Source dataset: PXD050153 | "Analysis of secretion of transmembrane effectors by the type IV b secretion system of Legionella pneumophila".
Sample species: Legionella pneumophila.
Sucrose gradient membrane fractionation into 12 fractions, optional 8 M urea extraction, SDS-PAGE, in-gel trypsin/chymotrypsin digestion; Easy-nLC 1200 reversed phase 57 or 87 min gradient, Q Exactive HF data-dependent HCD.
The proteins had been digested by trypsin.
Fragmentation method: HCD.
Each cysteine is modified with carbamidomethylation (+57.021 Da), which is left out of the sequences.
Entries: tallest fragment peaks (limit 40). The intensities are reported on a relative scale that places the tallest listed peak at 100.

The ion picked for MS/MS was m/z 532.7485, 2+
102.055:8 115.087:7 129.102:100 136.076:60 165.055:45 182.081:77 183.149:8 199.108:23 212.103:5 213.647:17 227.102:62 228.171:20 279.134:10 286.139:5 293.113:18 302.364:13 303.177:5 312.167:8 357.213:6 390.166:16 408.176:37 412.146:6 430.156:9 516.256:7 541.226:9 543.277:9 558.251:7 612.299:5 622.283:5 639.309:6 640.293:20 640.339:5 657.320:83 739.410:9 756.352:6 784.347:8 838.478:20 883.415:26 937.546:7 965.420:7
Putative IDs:
  VKEGENPEY: 99%
Modifications: none | Calculated mass: 1063.4822 Da | Mass error: +0.2 ppm | Share of listed intensity explained: 61% | Bond coverage: 6 of 8 | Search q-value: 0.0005 | From protein: Small ribosomal subunit protein bS21 (rpsU, Q5ZT07) | Organism: Legionella pneumophila | Stretches of unproven order: G4-E5, P7-E8
Explained peaks:
102.055: imm E
136.076: imm Y
182.081: y1
199.108: b4-17^2
212.103: NP internal
227.102: PE internal
228.171: b2
293.113: y2-18
357.213: b3
390.166: y3-18
408.176: y3
430.156: EGEN internal
543.277: b5
639.309: b6-18
640.293: b6-17
657.320: b6
883.415: b8
965.420: y8